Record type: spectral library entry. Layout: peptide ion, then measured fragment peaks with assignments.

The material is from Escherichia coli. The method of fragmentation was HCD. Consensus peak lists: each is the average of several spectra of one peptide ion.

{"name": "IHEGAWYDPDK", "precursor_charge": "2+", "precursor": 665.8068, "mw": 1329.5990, "peak_mz": [101.071, 102.055, 104.053, 110.071, 112.051, 115.087, 120.081, 127.087, 129.102, 130.086, 136.061, 136.075, 138.066, 147.113, 152.056, 155.081, 157.133, 159.091, 166.061, 173.092, 173.128, 175.119, 178.134, 185.092, 185.128, 186.124, 187.071, 201.087, 201.123, 215.139, 223.155, 226.118, 231.097, 234.124, 239.115, 240.135, 243.134, 244.129, 249.099, 251.150, 258.145, 262.139, 267.108, 288.202, 324.129, 341.182, 359.192, 380.193, 395.166, 426.174, 448.148, 465.174, 474.218, 508.251, 609.263, 637.283, 694.331, 722.273, 823.358, 859.336, 951.419, 972.418, 1062.448, 1080.461], "rel_int": [116, 100, 48, 1000, 216, 38, 106, 59, 505, 308, 175, 247, 46, 562, 76, 78, 214, 248, 571, 40, 50, 222, 102, 82, 88, 34, 35, 40, 127, 37, 197, 80, 41, 347, 86, 50, 34, 57, 73, 742, 111, 264, 200, 139, 42, 99, 999, 215, 79, 52, 50, 37, 115, 75, 245, 71, 44, 47, 65, 156, 173, 83, 55, 242], "ann": ["", "Imm-E", "", "Imm-H", "", "", "", "", "y1-H2O", "y1-NH3", "", "Imm-Y", "", "y1", "", "", "", "Imm-W", "", "", "", "", "", "", "", "", "EG internal", "", "", "", "a2", "", "", "", "HE-CO internal", "", "", "y2-H2O", "HE-H2O internal", "b2", "", "y2", "HE internal", "", "HEG internal", "y3-H2O", "y3", "b3", "HEGA internal", "", "", "WYD internal", "y4", "b5", "y10^2", "y5", "b6", "", "y6", "", "y8", "b8", "y9-H2O", "y9"]}
P(correct): 0.99

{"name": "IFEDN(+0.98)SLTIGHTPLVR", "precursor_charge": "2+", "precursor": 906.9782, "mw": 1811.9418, "peak_mz": [129.102, 136.075, 175.119, 201.123, 233.165, 249.123, 261.159, 274.187, 277.118, 390.198, 392.145, 399.187, 429.125, 484.324, 496.203, 497.295, 505.228, 507.172, 512.271, 514.214, 542.211, 553.838, 585.372, 588.348, 594.203, 597.354, 620.255, 625.246, 643.258, 645.862, 654.867, 661.275, 689.273, 703.377, 707.287, 712.381, 722.430, 761.443, 767.896, 776.902, 779.451, 790.318, 841.431, 850.436, 885.396, 888.968, 889.468, 892.536, 897.973, 903.408, 921.419, 993.583, 1016.490, 1106.668, 1193.701, 1200.589, 1226.666, 1228.586, 1290.716, 1308.727, 1329.633, 1423.754, 1534.786, 1552.797], "rel_int": [57, 36, 296, 41, 605, 42, 417, 47, 114, 80, 123, 36, 49, 577, 33, 65, 86, 55, 33, 46, 35, 57, 309, 75, 38, 304, 52, 33, 45, 55, 241, 39, 65, 44, 70, 144, 230, 49, 112, 183, 1000, 32, 69, 197, 35, 33, 40, 398, 186, 66, 36, 511, 32, 316, 262, 33, 65, 66, 33, 278, 78, 242, 52, 226], "ann": ["", "", "y1", "SL internal", "a2", "FE-CO internal", "b2", "y2", "FE internal", "b3", "FED internal", "", "", "y4", "", "y9^2", "b4", "FEDN(+0.98) internal", "", "", "", "y10^2", "y5", "y11-H2O^2", "", "y11^2", "b5", "", "", "y12-H2O^2", "y12^2", "", "b6-H2O", "y13-H2O^2", "b6", "y13^2", "y6", "y7-H2O", "y14-H2O^2", "y14^2", "y7", "", "y15-H2O^2", "y15^2", "", "", "", "y8", "precursor-H2O^2", "b8-H2O", "b8", "y9", "b9-H2O", "y10", "y11", "a11", "", "b11", "y12-H2O", "y12", "b12", "y13", "y14-H2O", "y14"]}
P(correct): 0.99

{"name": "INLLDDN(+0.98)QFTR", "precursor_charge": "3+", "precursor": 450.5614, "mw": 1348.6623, "peak_mz": [97.454, 101.071, 102.055, 104.053, 110.071, 120.081, 129.066, 129.102, 131.118, 133.061, 136.076, 141.066, 141.102, 143.118, 147.077, 147.113, 157.134, 158.092, 173.129, 175.119, 183.113, 185.056, 187.071, 196.145, 197.128, 199.181, 200.139, 201.123, 211.108, 214.155, 221.128, 227.175, 228.134, 231.114, 242.150, 244.093, 249.123, 259.140, 276.166, 296.197, 323.208, 341.218, 344.142, 363.115, 406.208, 409.277, 416.262, 423.235, 442.261, 454.301, 456.247, 457.225, 474.238, 478.266, 490.279, 529.345, 534.267, 551.294, 649.295, 657.404, 660.378, 666.321, 781.345, 896.376], "rel_int": [65, 149, 53, 43, 48, 331, 71, 118, 83, 168, 63, 44, 41, 90, 57, 55, 53, 60, 55, 415, 138, 80, 49, 65, 61, 122, 207, 145, 73, 56, 41, 85, 892, 43, 89, 78, 44, 68, 455, 86, 43, 502, 44, 48, 47, 96, 59, 1000, 53, 61, 41, 61, 71, 48, 178, 44, 302, 184, 42, 125, 109, 74, 47, 92], "ann": ["", "Imm-Q", "", "", "", "Imm-F", "", "", "", "", "", "", "", "", "", "", "", "y1-NH3", "", "y1", "", "", "", "", "", "LL-CO internal", "a2", "", "b2-NH3", "", "FT-CO internal", "LL internal", "b2", "FT-H2O internal", "", "N(+0.98)Q internal", "FT internal", "y2-NH3", "y2", "", "b3-H2O", "b3", "LDD internal", "", "y3-NH3", "", "", "y3", "", "b4", "NLLD internal", "LLDD internal", "", "", "", "", "y4-NH3", "y4", "y5-NH3", "", "", "y5", "y6", "y7"]}
P(correct): 0.99